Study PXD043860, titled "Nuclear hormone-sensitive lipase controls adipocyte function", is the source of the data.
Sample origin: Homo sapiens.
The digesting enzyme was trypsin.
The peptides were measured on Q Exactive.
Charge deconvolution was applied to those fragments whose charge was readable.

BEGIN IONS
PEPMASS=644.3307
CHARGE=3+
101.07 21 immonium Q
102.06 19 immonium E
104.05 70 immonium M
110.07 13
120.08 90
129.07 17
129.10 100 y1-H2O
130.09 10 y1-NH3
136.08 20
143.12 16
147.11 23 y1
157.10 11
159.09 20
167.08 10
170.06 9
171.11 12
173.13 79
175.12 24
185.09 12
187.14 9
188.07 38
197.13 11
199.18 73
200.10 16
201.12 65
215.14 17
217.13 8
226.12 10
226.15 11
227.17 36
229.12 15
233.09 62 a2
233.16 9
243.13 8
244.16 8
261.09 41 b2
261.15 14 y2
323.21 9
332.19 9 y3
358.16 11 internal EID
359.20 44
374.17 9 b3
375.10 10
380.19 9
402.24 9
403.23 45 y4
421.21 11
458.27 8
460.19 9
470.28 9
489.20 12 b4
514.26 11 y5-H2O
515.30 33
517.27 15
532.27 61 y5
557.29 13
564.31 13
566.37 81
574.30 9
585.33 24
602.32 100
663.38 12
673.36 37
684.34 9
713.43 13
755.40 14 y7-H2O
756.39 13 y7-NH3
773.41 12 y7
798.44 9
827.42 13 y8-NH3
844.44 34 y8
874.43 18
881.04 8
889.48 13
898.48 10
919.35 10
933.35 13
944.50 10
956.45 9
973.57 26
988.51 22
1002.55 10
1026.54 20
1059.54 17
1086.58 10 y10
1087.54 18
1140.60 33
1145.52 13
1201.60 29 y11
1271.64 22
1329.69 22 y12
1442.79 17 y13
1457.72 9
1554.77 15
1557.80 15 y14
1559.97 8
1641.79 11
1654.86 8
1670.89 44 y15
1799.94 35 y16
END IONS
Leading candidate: MEIDLKDLEAQIEAANK
Confidence: 99%
Calculated mass: 1929.9717 Da; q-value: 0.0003; From protein: Myosin-10 (MYH10, P35580); Position in protein: 1622-1638; Neutral mass: 1929.970 Da; Stretches of unproven order: L8-E9, Q11-I12